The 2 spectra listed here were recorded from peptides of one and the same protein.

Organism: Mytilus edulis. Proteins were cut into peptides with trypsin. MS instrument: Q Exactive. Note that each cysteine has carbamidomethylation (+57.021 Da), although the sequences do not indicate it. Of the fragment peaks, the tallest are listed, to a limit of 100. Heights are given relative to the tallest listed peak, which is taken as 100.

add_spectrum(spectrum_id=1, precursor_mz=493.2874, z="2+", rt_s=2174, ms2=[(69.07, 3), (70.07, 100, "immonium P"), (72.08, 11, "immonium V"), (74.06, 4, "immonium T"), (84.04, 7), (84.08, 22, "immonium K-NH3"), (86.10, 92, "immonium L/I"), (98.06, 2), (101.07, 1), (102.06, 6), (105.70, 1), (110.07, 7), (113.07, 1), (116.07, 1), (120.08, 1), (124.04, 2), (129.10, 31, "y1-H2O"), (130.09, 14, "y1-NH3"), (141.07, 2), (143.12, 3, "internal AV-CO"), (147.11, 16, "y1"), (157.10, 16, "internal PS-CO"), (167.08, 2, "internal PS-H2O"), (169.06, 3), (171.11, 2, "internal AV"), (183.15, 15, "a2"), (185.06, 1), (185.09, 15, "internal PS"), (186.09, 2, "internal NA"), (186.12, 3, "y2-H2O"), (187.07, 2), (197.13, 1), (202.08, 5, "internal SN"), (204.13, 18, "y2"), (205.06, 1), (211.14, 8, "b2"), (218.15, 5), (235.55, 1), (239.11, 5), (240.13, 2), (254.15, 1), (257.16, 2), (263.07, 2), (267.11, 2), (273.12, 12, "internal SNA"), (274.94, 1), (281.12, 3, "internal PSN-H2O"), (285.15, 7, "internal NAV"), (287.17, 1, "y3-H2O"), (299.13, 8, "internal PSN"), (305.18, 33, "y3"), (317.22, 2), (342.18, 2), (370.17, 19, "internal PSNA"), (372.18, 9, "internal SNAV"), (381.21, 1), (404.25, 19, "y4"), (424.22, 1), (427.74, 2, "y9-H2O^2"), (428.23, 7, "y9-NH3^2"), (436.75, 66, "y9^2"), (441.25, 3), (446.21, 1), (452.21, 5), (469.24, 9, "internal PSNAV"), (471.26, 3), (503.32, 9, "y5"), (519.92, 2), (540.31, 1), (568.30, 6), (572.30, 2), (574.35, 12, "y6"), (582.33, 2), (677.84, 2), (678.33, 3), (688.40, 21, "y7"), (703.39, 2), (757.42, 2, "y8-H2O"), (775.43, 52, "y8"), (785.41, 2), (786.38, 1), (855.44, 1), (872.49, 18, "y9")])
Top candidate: LPSNAVVTGK, probability 0.99

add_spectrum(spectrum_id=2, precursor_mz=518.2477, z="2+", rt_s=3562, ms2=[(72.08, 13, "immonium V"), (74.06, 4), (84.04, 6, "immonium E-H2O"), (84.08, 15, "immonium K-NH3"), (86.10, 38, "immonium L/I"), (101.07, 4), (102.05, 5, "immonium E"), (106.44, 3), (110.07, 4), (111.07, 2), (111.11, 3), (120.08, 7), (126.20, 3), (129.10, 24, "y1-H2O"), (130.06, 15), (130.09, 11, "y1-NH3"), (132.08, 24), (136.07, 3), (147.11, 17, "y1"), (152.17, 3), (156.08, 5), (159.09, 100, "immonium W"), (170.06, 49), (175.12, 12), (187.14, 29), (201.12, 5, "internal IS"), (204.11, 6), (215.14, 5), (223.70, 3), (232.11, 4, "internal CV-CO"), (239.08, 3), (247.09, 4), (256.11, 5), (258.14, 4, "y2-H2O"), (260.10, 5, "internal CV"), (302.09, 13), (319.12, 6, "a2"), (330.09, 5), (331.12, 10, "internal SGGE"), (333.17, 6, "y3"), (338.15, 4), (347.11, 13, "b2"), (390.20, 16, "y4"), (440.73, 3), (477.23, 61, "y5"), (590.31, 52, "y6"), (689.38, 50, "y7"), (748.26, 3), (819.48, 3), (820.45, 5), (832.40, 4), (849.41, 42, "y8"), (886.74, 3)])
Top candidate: WCVISGGEK, probability 0.99

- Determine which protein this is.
  MFI2 (MEDL_31881, A0A8S3SAT8).

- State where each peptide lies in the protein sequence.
  WCVISGGEK (291-299), LPSNAVVTGK (545-554).

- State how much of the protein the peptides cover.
  3% coverage, from 19 of 627 residues.